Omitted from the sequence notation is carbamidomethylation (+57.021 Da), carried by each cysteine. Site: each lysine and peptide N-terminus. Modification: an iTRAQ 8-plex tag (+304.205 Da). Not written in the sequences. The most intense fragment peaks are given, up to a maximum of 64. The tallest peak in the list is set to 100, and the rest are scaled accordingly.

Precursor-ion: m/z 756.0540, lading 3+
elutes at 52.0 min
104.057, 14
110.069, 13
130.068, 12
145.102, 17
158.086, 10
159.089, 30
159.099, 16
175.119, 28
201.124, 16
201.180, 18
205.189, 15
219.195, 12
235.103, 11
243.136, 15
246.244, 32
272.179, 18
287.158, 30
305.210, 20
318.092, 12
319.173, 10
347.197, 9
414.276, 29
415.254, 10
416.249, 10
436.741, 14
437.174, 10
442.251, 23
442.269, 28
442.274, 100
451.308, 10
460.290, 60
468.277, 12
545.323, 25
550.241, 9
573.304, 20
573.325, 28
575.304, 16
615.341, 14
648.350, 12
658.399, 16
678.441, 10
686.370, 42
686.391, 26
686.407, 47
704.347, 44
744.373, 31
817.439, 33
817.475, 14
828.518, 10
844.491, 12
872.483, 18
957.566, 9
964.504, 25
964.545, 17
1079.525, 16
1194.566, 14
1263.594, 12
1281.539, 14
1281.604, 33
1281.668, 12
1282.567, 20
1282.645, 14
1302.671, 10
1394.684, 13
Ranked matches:
#1 HMLWISDDFLEDLTAR: very high
Formula: C95[13C]7H156N25[15N]O30S | Theoretical neutral mass: 2265.1407 Da | Share of listed intensity explained: 51% | Backbone bonds with an ion: 14 of 15 | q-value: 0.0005 | Protein's organism: Felis catus | Measured neutral mass: 2265.140 Da | Residues the ladder does not order: T14-A15
Matched peaks:
104.057, 14 <unknown>
110.069, 13 <immonium H>
130.068, 12 <unknown>
145.102, 17 <unknown>
158.086, 10 <unknown>
159.089, 30 <unknown>
159.099, 16 <unknown>
175.119, 28 <y1>
201.124, 16 <int. IS>
201.180, 18 <unknown>
205.189, 15 <unknown>
219.195, 12 <unknown>
235.103, 11 <unknown>
243.136, 15 <int. LE>
246.244, 32 <unknown>
272.179, 18 <unknown>
287.158, 30 <b2(2+)>
305.210, 20 <whole tag>
318.092, 12 <int. SDD>
319.173, 10 <unknown>
347.197, 9 <y3>
414.276, 29 <a1>
415.254, 10 <unknown>
416.249, 10 <unknown>
436.741, 14 <b4(2+)>
437.174, 10 <unknown>
442.251, 23 <unknown>
442.269, 28 <unknown>
442.274, 100 <b1>
451.308, 10 <unknown>
460.290, 60 <y4>
468.277, 12 <unknown>
545.323, 25 <a2>
550.241, 9 <unknown>
573.304, 20 <b2>
573.325, 28 <unknown>
575.304, 16 <y5>
615.341, 14 <unknown>
648.350, 12 <unknown>
658.399, 16 <a3>
678.441, 10 <unknown>
686.370, 42 <unknown>
686.391, 26 <b3>
686.407, 47 <unknown>
704.347, 44 <y6>
744.373, 31 <unknown>
817.439, 33 <y7>
817.475, 14 <unknown>
828.518, 10 <unknown>
844.491, 12 <unknown>
872.483, 18 <b4>
957.566, 9 <unknown>
964.504, 25 <y8>
964.545, 17 <unknown>
1079.525, 16 <y9>
1194.566, 14 <y10>
1263.594, 12 <y11-H2O>
1281.539, 14 <unknown>
1281.604, 33 <y11>
1281.668, 12 <unknown>
1282.567, 20 <unknown>
1282.645, 14 <unknown>
1302.671, 10 <b8>
1394.684, 13 <y12>

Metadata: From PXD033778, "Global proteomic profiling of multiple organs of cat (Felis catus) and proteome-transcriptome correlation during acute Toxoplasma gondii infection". The sample is from Felis catus. Sample conditions: time: 7 days post-infection. Peptides were generated by digestion with trypsin. Which instrument? TripleTOF 5600.